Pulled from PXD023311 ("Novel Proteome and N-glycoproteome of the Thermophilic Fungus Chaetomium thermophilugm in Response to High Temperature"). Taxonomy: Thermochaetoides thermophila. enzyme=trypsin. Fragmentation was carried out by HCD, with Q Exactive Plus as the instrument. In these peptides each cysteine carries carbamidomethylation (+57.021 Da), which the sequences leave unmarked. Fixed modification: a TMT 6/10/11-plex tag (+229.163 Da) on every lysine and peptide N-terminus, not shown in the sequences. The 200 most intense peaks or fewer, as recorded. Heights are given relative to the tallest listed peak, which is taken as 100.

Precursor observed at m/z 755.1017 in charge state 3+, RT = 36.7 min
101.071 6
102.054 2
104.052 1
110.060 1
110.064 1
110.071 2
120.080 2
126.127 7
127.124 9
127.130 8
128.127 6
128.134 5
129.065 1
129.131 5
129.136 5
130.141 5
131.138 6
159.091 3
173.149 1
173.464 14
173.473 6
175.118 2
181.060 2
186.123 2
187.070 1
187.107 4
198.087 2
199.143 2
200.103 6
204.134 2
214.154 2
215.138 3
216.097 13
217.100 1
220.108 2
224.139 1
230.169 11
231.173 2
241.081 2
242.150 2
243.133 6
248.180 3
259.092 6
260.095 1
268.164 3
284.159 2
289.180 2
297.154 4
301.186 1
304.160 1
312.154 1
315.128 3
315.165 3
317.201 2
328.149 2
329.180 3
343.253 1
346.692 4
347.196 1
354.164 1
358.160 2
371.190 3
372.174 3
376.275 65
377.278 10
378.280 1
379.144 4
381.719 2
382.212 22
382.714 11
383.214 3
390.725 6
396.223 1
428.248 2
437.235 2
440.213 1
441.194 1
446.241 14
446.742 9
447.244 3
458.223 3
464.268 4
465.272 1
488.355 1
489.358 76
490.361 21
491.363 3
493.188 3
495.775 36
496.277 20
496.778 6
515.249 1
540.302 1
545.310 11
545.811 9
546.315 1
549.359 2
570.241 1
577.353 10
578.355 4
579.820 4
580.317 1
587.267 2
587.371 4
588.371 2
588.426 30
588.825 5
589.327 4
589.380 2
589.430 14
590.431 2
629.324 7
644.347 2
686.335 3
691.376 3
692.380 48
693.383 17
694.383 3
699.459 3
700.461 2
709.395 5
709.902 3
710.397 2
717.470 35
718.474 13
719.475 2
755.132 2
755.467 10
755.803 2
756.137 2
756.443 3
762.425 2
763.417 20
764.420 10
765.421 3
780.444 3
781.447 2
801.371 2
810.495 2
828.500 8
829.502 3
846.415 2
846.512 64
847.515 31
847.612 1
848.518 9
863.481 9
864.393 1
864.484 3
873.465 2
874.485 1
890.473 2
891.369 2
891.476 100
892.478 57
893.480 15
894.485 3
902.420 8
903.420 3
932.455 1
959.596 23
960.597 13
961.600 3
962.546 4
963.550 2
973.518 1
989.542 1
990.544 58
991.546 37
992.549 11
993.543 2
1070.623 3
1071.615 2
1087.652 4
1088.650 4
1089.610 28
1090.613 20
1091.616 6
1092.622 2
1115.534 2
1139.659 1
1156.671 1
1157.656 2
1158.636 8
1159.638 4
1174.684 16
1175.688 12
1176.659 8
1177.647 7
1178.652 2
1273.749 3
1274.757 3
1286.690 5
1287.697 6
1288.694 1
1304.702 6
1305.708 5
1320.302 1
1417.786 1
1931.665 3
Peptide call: SFLDAQVVSQIEEVLK (99%)
Mods: only the fixed ones; Calculated monoisotopic mass: 2262.2877 Da; Intensity explained: 75%; Bonds covered: 15 of 15; Source protein: CID domain-containing protein (CTHT_0069770, G0SHE8); Organism: Chaetomium thermophilum; Order taken from the database: none
Peaks accounted for: y1 (376.275); y2 (489.358); y3 (588.426); y4 (717.470); y5 (846.512); y6 (959.596); y7 (1087.652); y8 (1174.684); y9 (1273.749); b1 (317.201); b2 (464.268); b3 (577.353); b4 (692.380); b5 (763.417); b6 (891.476); b7 (990.544); b8 (1089.610); b10 (1304.702); b11 (1417.786); y4-H2O (699.459); y5-H2O (828.500); y7-NH3 (1070.623); y8-H2O (1156.671); y8-NH3 (1157.656); b6-H2O (873.465); b7-NH3 (973.518); b9-H2O (1158.636); b10-H2O (1286.690); a3 (549.359); a6 (863.481); a7 (962.546); internal DA (187.070); internal VS (187.107); internal SQ-H2O (198.087); internal VV (199.143); internal AQ (200.103); internal QI-CO (214.154); internal IE-CO (215.138); internal SQ (216.097); internal EE-H2O (241.081); internal QI (242.150); internal IE (243.133); internal EE (259.092); internal VSQ-H2O (297.154); internal DAQ (315.128); internal VSQ (315.165); internal SQI (329.180); internal IEE-H2O (354.164); internal EEV (358.160); internal QIE (371.190); internal IEE (372.174); internal VSQI (428.248); internal SQIE (458.223); Q immonium (101.071); E immonium (102.054); F immonium (120.080); whole tag (230.169); reporter (126.127); reporter (127.124); reporter (127.130); reporter (128.127); reporter (128.134); reporter (129.131); reporter (129.136); reporter (130.141); reporter (131.138); internal SQ 13C (217.100); whole tag 13C (231.173); internal EE 13C (260.095); y1 13C (377.278); y1 13C2 (378.280); b2 13C (465.272); y2 13C (490.361); y2 13C2 (491.363); b3 13C (578.355); b4 13C (693.383); b4 13C2 (694.383); y4-H2O 13C (700.461); y4 13C (718.474); y4 13C2 (719.475); b5 13C (764.420); b5 13C2 (765.421); y5-H2O 13C (829.502); y5 13C (847.515); y5 13C2 (848.518); a6 13C (864.484); b6 13C (892.478); b6 13C2 (893.480); b6 13C3 (894.485); y6 13C (960.597); y6 13C2 (961.600); a7 13C (963.550); b7 13C (991.546); b7 13C2 (992.549); y7 13C (1088.650); b8 13C (1090.613); b8 13C2 (1091.616); b8 13C3 (1092.622); b9-H2O 13C (1159.638); y8 13C (1175.688); y9 13C (1274.757); b10-H2O 13C (1287.697); b10-H2O 13C2 (1288.694); b10 13C (1305.708)